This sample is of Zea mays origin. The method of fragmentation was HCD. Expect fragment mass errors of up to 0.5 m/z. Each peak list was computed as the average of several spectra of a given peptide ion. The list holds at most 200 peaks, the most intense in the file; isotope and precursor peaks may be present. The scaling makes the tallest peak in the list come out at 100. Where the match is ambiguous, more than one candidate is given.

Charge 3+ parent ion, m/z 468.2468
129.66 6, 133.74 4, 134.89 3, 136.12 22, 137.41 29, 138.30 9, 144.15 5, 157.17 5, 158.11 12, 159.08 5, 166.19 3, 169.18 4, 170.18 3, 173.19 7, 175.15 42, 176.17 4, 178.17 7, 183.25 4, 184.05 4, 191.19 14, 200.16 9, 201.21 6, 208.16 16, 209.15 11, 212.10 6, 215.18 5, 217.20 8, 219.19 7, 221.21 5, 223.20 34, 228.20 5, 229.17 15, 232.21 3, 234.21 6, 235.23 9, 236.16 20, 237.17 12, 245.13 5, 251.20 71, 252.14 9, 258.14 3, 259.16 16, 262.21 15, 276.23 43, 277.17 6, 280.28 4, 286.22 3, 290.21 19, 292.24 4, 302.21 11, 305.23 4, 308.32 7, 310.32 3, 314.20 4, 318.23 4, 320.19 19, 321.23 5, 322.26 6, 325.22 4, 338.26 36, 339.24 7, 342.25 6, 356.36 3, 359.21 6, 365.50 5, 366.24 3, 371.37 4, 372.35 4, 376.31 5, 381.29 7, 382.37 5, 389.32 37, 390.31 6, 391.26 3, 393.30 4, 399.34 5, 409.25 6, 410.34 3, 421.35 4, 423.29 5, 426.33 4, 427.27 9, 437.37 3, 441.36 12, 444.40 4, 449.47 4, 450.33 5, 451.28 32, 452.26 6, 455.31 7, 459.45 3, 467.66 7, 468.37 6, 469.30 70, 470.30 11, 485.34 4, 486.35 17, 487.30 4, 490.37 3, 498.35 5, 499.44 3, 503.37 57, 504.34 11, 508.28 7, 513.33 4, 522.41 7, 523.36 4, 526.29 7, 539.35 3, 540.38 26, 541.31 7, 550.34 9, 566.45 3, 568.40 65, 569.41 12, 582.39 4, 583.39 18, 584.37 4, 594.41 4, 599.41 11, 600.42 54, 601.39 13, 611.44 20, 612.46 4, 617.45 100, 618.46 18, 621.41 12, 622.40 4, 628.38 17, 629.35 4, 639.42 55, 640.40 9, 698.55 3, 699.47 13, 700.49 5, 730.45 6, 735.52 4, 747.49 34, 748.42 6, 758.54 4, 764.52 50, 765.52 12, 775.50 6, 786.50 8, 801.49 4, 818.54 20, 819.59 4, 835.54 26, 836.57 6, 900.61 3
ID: HLSMVAFNNITR, very high, 99%
Modifications: none; Formula: C61H99N19O17S; Theoretical neutral mass: 1401.7187 Da; Share of listed intensity explained: 48%; Order taken from the database: H1-L2
Peak annotations: y1 175.15, a2 223.20, b4 2+ 235.23, b2 251.20, y2 276.23, b6 2+ or b3-H2O 320.19, b3 338.26, y3 389.32, y3 13C 390.31, y4-NH3 486.35, y4-NH3 13C 487.30, y4 503.37, y4 13C 504.34, a5 540.38, b5-H2O 550.34, b5 568.40, b5 13C 569.41, y5-H2O 599.41, y5-NH3 600.42, y5-NH3 13C 601.39, y5 617.45, y5 13C 618.46, b6-H2O 621.41, b6-H2O 13C 622.40, b6 639.42, b6 13C 640.40, y6 764.52, y6 13C 765.52, b7 786.50, y7 835.54, y7 13C 836.57